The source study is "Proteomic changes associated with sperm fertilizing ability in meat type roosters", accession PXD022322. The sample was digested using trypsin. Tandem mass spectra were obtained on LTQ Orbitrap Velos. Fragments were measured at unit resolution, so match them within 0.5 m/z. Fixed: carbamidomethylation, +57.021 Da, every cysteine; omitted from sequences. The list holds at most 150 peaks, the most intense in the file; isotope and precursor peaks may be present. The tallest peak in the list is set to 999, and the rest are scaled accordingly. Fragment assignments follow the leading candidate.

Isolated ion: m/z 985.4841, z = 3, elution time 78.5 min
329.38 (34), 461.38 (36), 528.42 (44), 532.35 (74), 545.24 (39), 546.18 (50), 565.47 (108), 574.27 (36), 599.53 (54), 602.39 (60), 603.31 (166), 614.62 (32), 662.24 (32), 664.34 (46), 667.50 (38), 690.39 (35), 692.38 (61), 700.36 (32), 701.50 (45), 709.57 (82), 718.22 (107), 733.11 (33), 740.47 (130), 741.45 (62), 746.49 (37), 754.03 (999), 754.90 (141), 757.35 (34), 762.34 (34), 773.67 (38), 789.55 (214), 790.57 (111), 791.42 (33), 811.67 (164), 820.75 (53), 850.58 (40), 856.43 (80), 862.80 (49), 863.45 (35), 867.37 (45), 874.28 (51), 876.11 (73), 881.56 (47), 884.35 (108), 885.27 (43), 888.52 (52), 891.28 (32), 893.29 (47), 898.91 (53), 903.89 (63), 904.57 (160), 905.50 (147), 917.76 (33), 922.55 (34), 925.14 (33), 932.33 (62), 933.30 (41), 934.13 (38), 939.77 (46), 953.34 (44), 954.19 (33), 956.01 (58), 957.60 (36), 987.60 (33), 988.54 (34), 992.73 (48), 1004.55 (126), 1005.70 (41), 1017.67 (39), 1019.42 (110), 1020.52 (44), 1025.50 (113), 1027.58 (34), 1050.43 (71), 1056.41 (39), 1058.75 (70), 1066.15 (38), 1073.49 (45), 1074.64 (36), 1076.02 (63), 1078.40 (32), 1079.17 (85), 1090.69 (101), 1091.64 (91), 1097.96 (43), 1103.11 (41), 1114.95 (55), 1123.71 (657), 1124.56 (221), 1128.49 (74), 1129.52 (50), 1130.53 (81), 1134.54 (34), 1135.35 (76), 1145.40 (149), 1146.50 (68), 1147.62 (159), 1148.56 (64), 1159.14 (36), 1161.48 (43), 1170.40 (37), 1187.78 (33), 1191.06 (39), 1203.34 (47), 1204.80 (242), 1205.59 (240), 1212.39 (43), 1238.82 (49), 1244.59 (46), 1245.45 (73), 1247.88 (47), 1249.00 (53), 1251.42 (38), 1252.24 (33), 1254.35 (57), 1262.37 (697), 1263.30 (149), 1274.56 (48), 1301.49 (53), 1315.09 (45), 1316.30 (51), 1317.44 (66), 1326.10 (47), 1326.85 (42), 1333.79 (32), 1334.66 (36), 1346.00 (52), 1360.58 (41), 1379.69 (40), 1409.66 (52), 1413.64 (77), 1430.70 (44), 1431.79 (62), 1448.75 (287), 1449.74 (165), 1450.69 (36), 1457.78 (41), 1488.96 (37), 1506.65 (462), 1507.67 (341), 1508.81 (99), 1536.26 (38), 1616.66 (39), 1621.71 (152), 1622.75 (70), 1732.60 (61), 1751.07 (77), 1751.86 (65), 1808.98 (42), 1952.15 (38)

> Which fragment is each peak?
y3 +WKK at 461.38; y4 +A at 532.35; y5 +A at 603.31; y6 +W at 789.55; y8 +DD at 1019.42; y9 +Q at 1147.62; y11 +FD at 1409.66; y12 +P at 1506.65; y12(2+) at 754.03; y13 +D at 1621.71; y13(2+) at 811.67; y17(2+) at 1025.50; y19(2+) +PV at 1123.71; b6 at 709.57; b9 +PVV at 1004.55; b11 +SI at 1204.80; b12 +E at 1333.79; b13 +D at 1448.75; y9-NH3 at 1130.53; y10-H2O at 1244.59; y7 or b16(2+) at 904.57; y21(2+) or y10 at 1262.37; y6 iso1 at 790.57; b9 iso1 at 1005.70; y8 iso1 at 1020.52; y9 iso1 at 1148.56; b13 iso1 at 1449.74; y12 iso1 at 1507.67; y13 iso1 at 1622.75

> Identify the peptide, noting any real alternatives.
GFVKNYPVVSIEDPFDQDDWAAWKK - 99%

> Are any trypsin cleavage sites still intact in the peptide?
2; cleavage was missed after K4 and K24.

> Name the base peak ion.
The peak at m/z 754.03 belongs to y12(2+), i.e. the last 12 residues (PFDQDDWAAWKK), charge 2+.

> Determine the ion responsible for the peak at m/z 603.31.
mz=603.31; ion=y5; description=the last 5 residues (AAWKK), charge 1+

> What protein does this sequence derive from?
Alpha-enolase (ENO1, P51913), residues 282 to 306.